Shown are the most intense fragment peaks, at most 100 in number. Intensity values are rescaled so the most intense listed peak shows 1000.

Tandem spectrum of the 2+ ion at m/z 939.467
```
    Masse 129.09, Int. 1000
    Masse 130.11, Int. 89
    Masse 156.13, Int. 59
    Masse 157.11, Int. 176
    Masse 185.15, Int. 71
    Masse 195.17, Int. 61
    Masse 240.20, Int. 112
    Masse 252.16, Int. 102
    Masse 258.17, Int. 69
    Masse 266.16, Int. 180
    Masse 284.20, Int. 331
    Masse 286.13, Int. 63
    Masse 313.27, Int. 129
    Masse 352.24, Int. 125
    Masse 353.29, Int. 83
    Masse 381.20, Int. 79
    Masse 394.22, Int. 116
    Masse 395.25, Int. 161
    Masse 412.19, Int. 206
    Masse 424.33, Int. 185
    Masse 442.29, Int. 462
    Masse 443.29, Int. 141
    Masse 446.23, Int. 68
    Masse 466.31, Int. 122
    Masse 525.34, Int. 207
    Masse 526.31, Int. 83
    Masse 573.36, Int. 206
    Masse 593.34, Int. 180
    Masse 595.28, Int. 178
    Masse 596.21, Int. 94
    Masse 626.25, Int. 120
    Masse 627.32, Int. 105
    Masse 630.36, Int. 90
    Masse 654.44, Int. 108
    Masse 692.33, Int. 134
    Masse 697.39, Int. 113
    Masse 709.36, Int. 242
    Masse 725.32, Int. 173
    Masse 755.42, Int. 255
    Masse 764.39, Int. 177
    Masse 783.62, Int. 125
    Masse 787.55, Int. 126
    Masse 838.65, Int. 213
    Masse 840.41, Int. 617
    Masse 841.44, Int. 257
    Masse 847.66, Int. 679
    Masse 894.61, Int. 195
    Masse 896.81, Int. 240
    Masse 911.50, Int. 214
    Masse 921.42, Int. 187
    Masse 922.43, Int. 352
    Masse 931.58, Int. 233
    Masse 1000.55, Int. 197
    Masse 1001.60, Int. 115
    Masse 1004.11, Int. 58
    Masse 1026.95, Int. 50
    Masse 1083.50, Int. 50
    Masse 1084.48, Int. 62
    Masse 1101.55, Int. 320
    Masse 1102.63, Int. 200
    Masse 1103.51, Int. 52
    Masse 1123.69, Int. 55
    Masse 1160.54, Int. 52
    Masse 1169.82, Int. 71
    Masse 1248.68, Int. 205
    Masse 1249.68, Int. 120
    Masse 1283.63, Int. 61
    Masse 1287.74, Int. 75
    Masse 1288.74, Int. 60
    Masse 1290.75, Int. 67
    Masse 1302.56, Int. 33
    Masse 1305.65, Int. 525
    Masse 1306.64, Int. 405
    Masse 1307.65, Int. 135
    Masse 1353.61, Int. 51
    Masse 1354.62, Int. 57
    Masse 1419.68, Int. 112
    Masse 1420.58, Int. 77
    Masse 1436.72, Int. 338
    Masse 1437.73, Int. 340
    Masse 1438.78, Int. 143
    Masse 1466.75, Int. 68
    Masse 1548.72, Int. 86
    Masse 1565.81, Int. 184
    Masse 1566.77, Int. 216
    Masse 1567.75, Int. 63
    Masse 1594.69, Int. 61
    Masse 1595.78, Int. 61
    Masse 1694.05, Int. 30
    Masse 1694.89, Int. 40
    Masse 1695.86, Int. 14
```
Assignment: AIKEMGFTNMTEIQHK
Posterior probability: 99%
Bonds covered: 12 of 15
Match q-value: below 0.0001
Source protein: ATP-dependent RNA helicase DDX18 (DDX18, Q9NVP1)
Protein positions: 193-208
Taxon: Homo sapiens
Neutral mass: 1876.919 Da
Peak assignments: y1-H2O 129.09, a2 157.11, b2 185.15, y2-H2O 266.16, y2 284.20, b3 313.27, y3-H2O 394.22, y3-NH3 395.25, y3 412.19, b4-H2O 424.33, b4 442.29, b4+i 443.29, y4 525.34, y4+i 526.31, b5 573.36, b6 630.36, y5 654.44, y6 755.42, y13^2 783.62, y14^2 847.66, y8 1000.55, y8+i 1001.60, y9-H2O 1083.50, y9-NH3 1084.48, y9 1101.55, y9+i 1102.63, b10 1123.69, y10 1248.68, y10+i 1249.68, y11-H2O 1287.74, y11-H2O+i 1288.74, y11 1305.65, y11+i 1306.64, b12 1353.61, y12-NH3 1419.68, y12-NH3+i 1420.58, y12 1436.72, y12+i 1437.73, b13 1466.75, y13-NH3 1548.72, y13 1565.81, a14 1566.77, b14 1594.69, b14+i 1595.78

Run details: Species of origin: Homo sapiens. Recorded for this sample: strain: HEK293T; material: cells; extract: GFP-Trap immunoprecipitate, on-bead tryptic digest. enzyme=trypsin. Fragmentation was carried out by HCD, with Orbitrap Fusion as the instrument. Expect fragment mass errors of up to 0.5 m/z.